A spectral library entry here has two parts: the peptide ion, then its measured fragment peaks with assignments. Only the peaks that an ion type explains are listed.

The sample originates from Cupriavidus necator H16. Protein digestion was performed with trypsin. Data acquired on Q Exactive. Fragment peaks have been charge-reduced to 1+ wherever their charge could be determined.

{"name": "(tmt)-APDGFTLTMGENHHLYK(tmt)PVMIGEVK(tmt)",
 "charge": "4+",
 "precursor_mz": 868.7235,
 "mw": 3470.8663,
 "peak_list": [[230.1717,100,"whole tag"],[1101.6545,57,"y8+"],[110.0723,54,"immonium H"],[1872.1226,46,"y12+"],[376.2780,45,"y1+"],[1735.0667,44,"y11+"],[1621.9781,42,"y10+"],[301.2094,39,"b1+"],[661.4100,38,"y4+"],[2371.2305,37,"b17+"],[818.4279,29,"b6+"],[513.2894,29,"b3+"],[273.2141,23,"a1+"],[475.3470,21,"y2+"],[1032.5590,20,"b8+"],[2309.2734,19,"y16+"],[1463.6953,19,"b12+"],[1458.9143,19,"y9+"],[774.4968,18,"y5+"],[120.0818,16,"immonium F"],[717.3796,16,"b5+"],[905.5326,14,"y6+"],[931.5137,13,"b7+"],[136.0765,13,"immonium Y"],[1600.7671,12,"b13+"],[570.3088,11,"b4+"],[1737.8126,10,"b14+"],[1014.5523,9,"b8-H2O+"],[1349.6598,9,"b11+"],[2698.3901,8,"b20+"],[634.4151,8,"internal LYK(tmt)"],[800.4196,7,"b6-H2O+"],[197.1296,7,"internal PV"],[169.1348,6,"internal PV-CO"],[689.3832,6,"a5+"],[104.0539,6,"immonium M"]]}
Posterior probability: 0.99

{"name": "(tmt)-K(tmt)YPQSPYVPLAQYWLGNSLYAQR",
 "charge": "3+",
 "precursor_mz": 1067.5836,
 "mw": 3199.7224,
 "peak_list": [[1322.7552,100,"b7+"],[1421.8231,76,"b8+"],[1062.6392,57,"b5+"],[1294.7607,50,"a7+"],[1393.8289,31,"a8+"],[908.4603,27,"y8+"],[1779.9225,26,"y15+"],[975.6066,25,"b4+"],[1207.6237,22,"y10+"],[750.4941,21,"b2+"],[1021.5454,18,"y9+"],[1034.6442,16,"a5+"],[1370.6882,14,"y11+"],[230.1715,13,"whole tag"],[587.4301,13,"b1+"],[183.1503,12,"internal PL-CO"],[211.1452,10,"internal PL"],[175.1200,9,"y1+"],[947.6115,9,"a4+"],[1631.9611,9,"b10+"],[1498.7426,9,"y12+"],[410.2419,8,"internal PLAQ"],[282.1829,8,"internal PLA"],[1569.7870,8,"y13+"],[722.5002,7,"a2+"],[1159.6930,7,"b6+"],[261.1253,6,"internal YP"],[136.0765,6,"immonium Y"],[1131.6964,6,"a6+"],[1831.0581,6,"b12+"],[159.0927,5,"immonium W"],[233.1297,5,"internal YP-CO"],[200.1041,4,"internal AQ"],[1141.6779,4,"b6-H2O+"],[1682.8665,4,"y14+"],[374.2160,4,"y3+"],[537.2797,4,"y4+"],[1518.8765,4,"b9+"],[737.3964,3,"y6+"],[851.4386,3,"y7+"],[559.4352,3,"a1+"],[573.3067,3,"internal PLAQY"],[650.3650,2,"y5+"],[1481.7234,2,"y12-NH3+"],[1044.6207,2,"b5-H2O+"],[852.0027,2,"b11++"],[350.1517,2,"internal YW"],[1994.1156,2,"b13+"],[101.0721,2,"immonium Q"],[348.1577,2,"internal SPY"],[185.0931,2,"internal SP"],[226.1196,2,"internal PQ"],[158.0930,2,"y1-NH3+"],[891.4327,2,"y8-NH3+"]]}
Posterior probability: 0.99

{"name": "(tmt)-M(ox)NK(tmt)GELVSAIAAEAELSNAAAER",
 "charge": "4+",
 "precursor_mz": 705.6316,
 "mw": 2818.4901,
 "peak_list": [[1404.7968,100,"b9+"],[1517.8813,57,"b10+"],[1588.9192,50,"b11+"],[718.3502,40,"y7+"],[1333.7596,39,"b8+"],[1386.7874,38,"b9-H2O+"],[1315.7499,38,"b8-H2O+"],[1147.6598,33,"b6+"],[1340.7986,28,"b9-CH4SO+"],[1246.7279,27,"b7+"],[1034.5758,25,"b5+"],[831.4302,22,"y8+"],[175.1202,19,"y1+"],[201.0884,18,"internal AE"],[1453.8832,18,"b10-CH4SO+"],[1524.9200,17,"b11-CH4SO+"],[631.3181,16,"y6+"],[960.4772,16,"y9+"],[1659.9556,14,"b12+"],[1269.7622,14,"b8-CH4SO+"],[1031.5142,13,"y10+"],[102.0551,12,"immonium E"],[1788.9968,11,"b13+"],[446.2385,10,"y4+"],[1182.7297,10,"b7-CH4SO+"],[272.1225,10,"internal AAE"],[375.2011,9,"y3+"],[230.1718,9,"whole tag"],[1376.8011,8,"a9+"],[1083.6595,7,"b6-CH4SO+"],[517.2744,7,"y5+"],[143.0814,6,"internal AA"],[173.0933,6,"internal AE-CO"],[1725.0001,6,"b13-CH4SO+"],[970.5762,6,"b5-CH4SO+"],[1160.5577,6,"y11+"],[1595.9589,6,"b12-CH4SO+"],[1860.0382,4,"b14+"],[115.0866,4,"internal AA-CO"],[848.5109,4,"b3+"],[1489.8868,3,"a10+"],[158.0922,3,"y1-NH3+"],[304.1635,3,"y2+"],[1231.5929,3,"y12+"],[942.4629,3,"y9-H2O+"],[183.0778,3,"internal AE-H2O"],[1989.0844,3,"b15+"],[701.3240,3,"y7-NH3+"],[202.0823,3,"internal SN"]]}
Posterior probability: 0.98

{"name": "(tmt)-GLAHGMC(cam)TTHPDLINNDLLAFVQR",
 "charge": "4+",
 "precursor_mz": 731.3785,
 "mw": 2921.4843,
 "peak_list": [[1507.7047,100,"b12+"],[620.3546,49,"y5+"],[110.0723,45,"immonium H"],[1620.7877,38,"b13+"],[733.4377,37,"y6+"],[2076.9836,31,"b17+"],[665.3970,28,"b5+"],[120.0818,27,"immonium F"],[471.3156,25,"b3+"],[1295.6219,24,"b10+"],[608.3752,21,"b4+"],[1592.7909,21,"a13+"],[1267.6285,20,"a10+"],[549.3167,20,"y4+"],[230.1716,19,"whole tag"],[175.1201,17,"y1+"],[846.5210,17,"y7+"],[1733.8740,16,"b14+"],[2059.9595,15,"b17-NH3+"],[1140.5526,14,"b9-H2O+"],[213.0884,13,"internal PD"],[326.1729,10,"internal PDL"],[796.4376,9,"b6+"],[1158.5630,9,"b9+"],[1189.6342,9,"y10+"],[1277.6110,8,"b10-H2O+"],[286.1528,8,"y2-NH3+"],[402.2480,8,"y3+"],[1847.9126,7,"b15+"],[1705.8770,7,"a14+"],[400.2782,7,"b2+"],[580.3805,6,"a4+"],[956.4703,6,"b7+"],[961.5576,6,"y8+"],[344.1222,5,"internal NND"],[1075.5948,5,"y9+"]]}
Posterior probability: 0.99

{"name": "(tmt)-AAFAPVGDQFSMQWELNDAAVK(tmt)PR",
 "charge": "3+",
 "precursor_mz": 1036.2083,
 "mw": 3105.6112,
 "peak_list": [[590.3526,100,"b4+"],[3106.6350,69,"precursor+"],[870.5762,69,"y6+"],[230.1716,63,"whole tag"],[519.3148,40,"b3+"],[786.4742,38,"b6+"],[169.1346,37,"internal PV-CO"],[958.5200,36,"b8+"],[1099.6409,31,"y8+"],[175.1199,31,"y1+"],[372.2460,31,"b2+"],[197.1297,30,"internal PV"],[301.2091,26,"b1+"],[120.0817,24,"immonium F"],[1527.8546,23,"y11+"],[1212.7225,20,"y9+"],[101.0721,19,"immonium Q"],[369.1780,18,"internal PVGD"],[1341.7708,17,"y10+"],[1086.5753,16,"b9+"],[272.1733,16,"y2+"],[159.0925,14,"immonium W"],[497.2371,12,"internal PVGDQ"],[606.8710,11,"y9++"],[1233.6503,10,"b10+"],[843.4922,8,"b7+"],[799.5354,7,"y5+"],[985.5918,7,"y7+"],[273.2143,7,"a1+"],[562.3570,7,"a4+"],[301.1156,7,"internal GDQ"],[344.2520,7,"a2+"],[644.3017,7,"internal PVGDQF"]]}
Posterior probability: 0.99